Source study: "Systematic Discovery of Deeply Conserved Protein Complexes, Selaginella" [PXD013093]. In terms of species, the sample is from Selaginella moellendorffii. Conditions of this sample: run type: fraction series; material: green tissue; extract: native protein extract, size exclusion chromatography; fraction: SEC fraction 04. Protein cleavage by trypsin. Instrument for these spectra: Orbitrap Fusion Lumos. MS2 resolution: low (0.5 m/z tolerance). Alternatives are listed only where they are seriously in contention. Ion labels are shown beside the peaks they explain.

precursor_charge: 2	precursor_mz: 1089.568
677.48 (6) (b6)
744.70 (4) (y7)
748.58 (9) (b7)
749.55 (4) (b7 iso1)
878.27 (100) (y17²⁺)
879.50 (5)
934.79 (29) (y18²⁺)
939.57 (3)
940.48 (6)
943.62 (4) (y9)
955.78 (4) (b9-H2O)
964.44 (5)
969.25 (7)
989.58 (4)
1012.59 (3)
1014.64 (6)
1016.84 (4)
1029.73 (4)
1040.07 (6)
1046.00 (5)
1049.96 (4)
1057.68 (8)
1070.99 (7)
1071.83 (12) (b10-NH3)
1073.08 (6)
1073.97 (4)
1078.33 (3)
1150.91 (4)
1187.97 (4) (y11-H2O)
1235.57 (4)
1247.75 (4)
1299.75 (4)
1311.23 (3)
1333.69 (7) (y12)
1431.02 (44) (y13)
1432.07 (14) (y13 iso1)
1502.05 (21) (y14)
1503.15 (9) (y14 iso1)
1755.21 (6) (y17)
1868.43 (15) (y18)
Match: FYLPGVAPQDFAQGAELQVK [very likely, 90%]
PTMs: none
Cleavages seen: 7 of 19
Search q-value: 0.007
Order taken from the database: F1-Y2, P4-V6, Q9-F11, A12-Q13, G14-K20